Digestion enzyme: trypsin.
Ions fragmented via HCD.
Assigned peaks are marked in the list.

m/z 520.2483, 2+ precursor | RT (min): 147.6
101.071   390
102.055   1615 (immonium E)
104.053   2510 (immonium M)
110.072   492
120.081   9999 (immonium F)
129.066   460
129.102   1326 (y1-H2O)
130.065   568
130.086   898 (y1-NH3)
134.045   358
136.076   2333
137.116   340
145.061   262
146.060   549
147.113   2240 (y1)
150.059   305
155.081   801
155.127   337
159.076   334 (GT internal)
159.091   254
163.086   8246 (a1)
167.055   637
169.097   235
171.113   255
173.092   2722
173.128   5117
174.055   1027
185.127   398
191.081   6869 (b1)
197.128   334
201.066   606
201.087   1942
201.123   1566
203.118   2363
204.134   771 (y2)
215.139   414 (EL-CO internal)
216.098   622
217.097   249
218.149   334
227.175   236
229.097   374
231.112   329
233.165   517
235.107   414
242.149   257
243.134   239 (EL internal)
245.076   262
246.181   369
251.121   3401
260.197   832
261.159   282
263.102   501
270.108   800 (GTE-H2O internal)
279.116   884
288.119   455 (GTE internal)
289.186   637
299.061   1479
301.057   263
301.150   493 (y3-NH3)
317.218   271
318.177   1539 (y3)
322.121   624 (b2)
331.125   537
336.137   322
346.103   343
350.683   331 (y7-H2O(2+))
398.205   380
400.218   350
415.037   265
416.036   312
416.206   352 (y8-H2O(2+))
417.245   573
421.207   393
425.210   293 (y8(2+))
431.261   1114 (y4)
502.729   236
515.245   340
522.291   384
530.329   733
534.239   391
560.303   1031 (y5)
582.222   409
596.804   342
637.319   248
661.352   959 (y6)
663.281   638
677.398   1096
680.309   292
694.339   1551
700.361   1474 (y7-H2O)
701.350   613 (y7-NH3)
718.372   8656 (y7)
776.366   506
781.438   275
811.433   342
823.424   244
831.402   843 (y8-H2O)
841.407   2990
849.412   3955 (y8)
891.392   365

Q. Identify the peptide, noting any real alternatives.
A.
- (carb)-FMGTELNGK | 0.99

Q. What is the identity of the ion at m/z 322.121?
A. The ion b2 gives the peak at m/z 322.121; it corresponds to the first 2 residues (FM), charge 1+.